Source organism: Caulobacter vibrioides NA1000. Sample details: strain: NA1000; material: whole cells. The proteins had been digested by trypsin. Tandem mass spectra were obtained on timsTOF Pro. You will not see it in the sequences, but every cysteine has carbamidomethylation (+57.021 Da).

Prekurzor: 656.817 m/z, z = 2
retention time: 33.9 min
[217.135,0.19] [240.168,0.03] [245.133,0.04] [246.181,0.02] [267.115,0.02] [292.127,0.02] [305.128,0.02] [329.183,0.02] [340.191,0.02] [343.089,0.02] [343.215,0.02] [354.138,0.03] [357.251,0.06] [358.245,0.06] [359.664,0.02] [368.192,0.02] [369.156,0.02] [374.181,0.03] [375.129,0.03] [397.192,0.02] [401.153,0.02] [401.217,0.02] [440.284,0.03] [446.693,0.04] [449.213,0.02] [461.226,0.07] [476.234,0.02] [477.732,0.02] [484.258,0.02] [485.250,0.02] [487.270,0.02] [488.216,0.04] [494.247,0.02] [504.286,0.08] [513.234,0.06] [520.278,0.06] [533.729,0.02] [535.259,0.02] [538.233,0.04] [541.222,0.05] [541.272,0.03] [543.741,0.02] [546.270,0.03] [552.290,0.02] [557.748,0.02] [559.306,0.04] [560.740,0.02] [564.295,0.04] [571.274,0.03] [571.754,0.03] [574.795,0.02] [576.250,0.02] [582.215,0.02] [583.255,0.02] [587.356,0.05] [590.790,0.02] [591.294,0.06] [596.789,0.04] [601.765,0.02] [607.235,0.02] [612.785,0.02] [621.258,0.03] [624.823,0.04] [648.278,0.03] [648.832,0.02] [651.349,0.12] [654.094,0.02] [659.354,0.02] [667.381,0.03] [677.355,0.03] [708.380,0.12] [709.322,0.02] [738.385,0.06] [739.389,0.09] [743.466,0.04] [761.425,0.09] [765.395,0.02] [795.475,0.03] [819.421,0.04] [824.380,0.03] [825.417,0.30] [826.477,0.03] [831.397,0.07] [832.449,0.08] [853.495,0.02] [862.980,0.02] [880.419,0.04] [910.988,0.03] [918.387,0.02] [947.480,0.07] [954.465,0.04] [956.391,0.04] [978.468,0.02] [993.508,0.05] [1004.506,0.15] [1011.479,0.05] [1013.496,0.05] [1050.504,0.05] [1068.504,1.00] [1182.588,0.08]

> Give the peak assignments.
357.251 (y3), 504.286 (y4), 651.349 (y5), 738.385 (y6), 825.417 (y7), 954.465 (y8), 477.732 (y8 2+), 1011.479 (y9), 1068.504 (y10), 591.294 (y11 2+), 245.133 (b2), 488.216 (b5), 956.391 (b9), 440.284 (y4-CH4SO), 587.356 (y5-CH4SO), 947.480 (y9-CH4SO), 1004.506 (y10-CH4SO), 1050.504 (y10-H2O), 217.135 (a2)

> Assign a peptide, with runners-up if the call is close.
MIGGESSFM(ox)PLK
ID confidence: very high